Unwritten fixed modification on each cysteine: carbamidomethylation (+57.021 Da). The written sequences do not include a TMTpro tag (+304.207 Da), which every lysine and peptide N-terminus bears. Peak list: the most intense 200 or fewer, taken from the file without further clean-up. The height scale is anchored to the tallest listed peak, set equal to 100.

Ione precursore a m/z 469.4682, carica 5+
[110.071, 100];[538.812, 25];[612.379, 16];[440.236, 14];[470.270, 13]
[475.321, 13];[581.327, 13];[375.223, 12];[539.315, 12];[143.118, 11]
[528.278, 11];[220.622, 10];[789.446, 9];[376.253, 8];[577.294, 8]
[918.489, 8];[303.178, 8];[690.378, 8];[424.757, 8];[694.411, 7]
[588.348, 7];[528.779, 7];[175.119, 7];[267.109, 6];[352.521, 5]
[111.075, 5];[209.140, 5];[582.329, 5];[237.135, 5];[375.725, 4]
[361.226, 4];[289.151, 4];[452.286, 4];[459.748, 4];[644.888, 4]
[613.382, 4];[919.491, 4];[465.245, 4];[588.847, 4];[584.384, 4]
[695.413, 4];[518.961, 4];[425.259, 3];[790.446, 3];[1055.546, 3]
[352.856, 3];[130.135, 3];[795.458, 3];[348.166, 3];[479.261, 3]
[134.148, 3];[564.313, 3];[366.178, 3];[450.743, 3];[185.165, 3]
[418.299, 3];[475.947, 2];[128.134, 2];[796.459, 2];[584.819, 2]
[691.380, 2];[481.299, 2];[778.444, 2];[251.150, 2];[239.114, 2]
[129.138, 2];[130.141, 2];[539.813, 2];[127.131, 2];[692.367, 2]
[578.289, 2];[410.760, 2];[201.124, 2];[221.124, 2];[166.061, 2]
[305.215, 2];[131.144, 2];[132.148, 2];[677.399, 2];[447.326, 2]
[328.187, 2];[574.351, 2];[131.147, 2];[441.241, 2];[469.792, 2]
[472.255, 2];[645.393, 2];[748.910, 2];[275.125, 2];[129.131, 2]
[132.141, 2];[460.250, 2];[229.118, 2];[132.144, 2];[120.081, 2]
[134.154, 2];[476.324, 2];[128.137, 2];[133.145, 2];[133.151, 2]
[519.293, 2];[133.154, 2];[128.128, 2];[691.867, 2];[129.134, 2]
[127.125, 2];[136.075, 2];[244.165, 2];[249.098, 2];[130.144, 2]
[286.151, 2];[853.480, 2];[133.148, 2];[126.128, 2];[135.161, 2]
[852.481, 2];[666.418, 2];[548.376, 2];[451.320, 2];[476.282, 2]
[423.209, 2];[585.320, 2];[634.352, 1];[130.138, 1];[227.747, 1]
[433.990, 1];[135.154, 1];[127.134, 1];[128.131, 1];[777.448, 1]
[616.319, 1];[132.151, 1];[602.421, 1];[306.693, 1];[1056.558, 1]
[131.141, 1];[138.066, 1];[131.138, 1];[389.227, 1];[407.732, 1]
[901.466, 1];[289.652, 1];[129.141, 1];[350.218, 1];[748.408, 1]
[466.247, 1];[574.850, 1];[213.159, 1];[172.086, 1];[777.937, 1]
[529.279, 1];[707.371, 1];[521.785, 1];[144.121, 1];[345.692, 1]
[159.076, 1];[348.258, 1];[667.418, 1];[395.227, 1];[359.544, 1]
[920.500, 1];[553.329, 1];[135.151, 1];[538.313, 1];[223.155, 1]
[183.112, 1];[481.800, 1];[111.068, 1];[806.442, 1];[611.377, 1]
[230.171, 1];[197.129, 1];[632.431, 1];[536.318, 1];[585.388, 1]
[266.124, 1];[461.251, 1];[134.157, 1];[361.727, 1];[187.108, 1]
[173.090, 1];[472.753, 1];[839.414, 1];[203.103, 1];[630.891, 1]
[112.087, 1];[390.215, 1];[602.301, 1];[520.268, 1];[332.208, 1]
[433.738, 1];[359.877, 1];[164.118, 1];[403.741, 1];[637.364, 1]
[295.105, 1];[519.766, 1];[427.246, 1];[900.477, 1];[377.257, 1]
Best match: AVHHVLDVIHEVLHHQR
Assignment confidence: 99%
Modified residues: only the fixed ones | Calculated mass: 2342.3045 Da | Precursor mass error: +0.1 ppm | Organism: Homo sapiens
Identified fragments:
- y1, 175.119
- y2, 303.178
- y3, 440.236
- y3++, 220.622
- y4, 577.294
- y4++, 289.151
- y5, 690.378
- y5++, 345.692
- y6, 789.446
- y6++, 395.227
- y7, 918.489
- y7++, 459.748
- y8, 1055.546
- y8++, 528.278
- y8+++, 352.521
- y9++, 584.819
- y9+++, 390.215
- y10++, 634.352
- y11++, 691.867
- y12++, 748.408
- b1, 376.253
- b2, 475.321
- b3, 612.379
- b3++, 306.693
- b4++, 375.223
- b5++, 424.757
- b6++, 481.299
- b7++, 538.812
- b7+++, 359.544
- b8++, 588.348
- b9++, 644.888
- b10+++, 475.947
- b11++, 777.937
- b11+++, 518.961
- y2-NH3, 286.151
- y3-NH3, 423.209
- y7-H2O, 900.477
- y7-NH3, 901.466
- y7-H2O++, 450.743
- y8-NH3++, 519.766
- a1, 348.258
- a2, 447.326
- a3, 584.384
- int(VL-CO), 185.165
- int(LD-CO), 201.124
- int(VH-CO), 209.140
- int(VL), 213.159
- int(IH-CO), 223.155
- int(LD), 229.118
- int(VH), 237.135
- int(HE-CO), 239.114
- int(HE-H2O), 249.098
- int(IH), 251.150
- int(HQ), 266.124
- int(HE), 267.109
- int(HH), 275.125
- int(VLD), 328.187
- int(HEV-H2O), 348.166
- int(HVL), 350.218
- int(HEV), 366.178
- int(HVLD), 465.245
- int(VIHE), 479.261
- immonium H, 110.071
- immonium R-NH3, 112.087
- tag ion, 305.215
- tag reporter, 126.128
- tag reporter, 127.125
- tag reporter, 127.131
- tag reporter, 127.134
- tag reporter, 128.128
- tag reporter, 128.131
- tag reporter, 128.134
- tag reporter, 128.137
- tag reporter, 129.131
- tag reporter, 129.134
- tag reporter, 129.138
- tag reporter, 129.141
- tag reporter, 130.135
- tag reporter, 130.138
- tag reporter, 130.141
- tag reporter, 130.144
- tag reporter, 131.138
- tag reporter, 131.141
- tag reporter, 131.144
- tag reporter, 131.147
- tag reporter, 132.141
- tag reporter, 132.144
- tag reporter, 132.148
- tag reporter, 132.151
- tag reporter, 133.145
- tag reporter, 133.148
- tag reporter, 133.151
- tag reporter, 133.154
- tag reporter, 134.148
- tag reporter, 134.154
- tag reporter, 134.157
- tag reporter, 135.151
- tag reporter, 135.154
- tag reporter, 135.161
- immonium H 13C, 111.075
- y3++ 13C, 221.124
- y4++ 13C, 289.652
- y8+++ 13C, 352.856
- b7+++ 13C, 359.877
- b4++ 13C, 375.725
- b1 13C, 377.257
- b5++ 13C, 425.259
- y3 13C, 441.241
- y7++ 13C, 460.250
- int(HVLD) 13C, 466.247
- b10+++ 13C, 476.282
- b2 13C, 476.324
- b6++ 13C, 481.800
- b11+++ 13C, 519.293
- y8-NH3++ 13C, 520.268
- y8++ 13C, 528.779
- y8++ 13C2, 529.279
- b7++ 13C, 539.315
- b7++ 13C2, 539.813
- y9++ 13C, 585.320
- a3 13C, 585.388
- b8++ 13C, 588.847
- b3 13C, 613.382
- b9++ 13C, 645.393
- y5 13C, 691.380
- y11++ 13C, 692.367
- y12++ 13C, 748.910
- b11++ 13C, 778.444
- y6 13C, 790.446
- y7 13C, 919.491
- y7 13C2, 920.500
- y8 13C, 1056.558

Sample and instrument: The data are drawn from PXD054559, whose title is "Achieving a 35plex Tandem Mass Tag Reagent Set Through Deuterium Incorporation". The sample was prepared from Homo sapiens. Recorded for this sample: material: cells. enzyme=trypsin. Method used for fragmentation: HCD.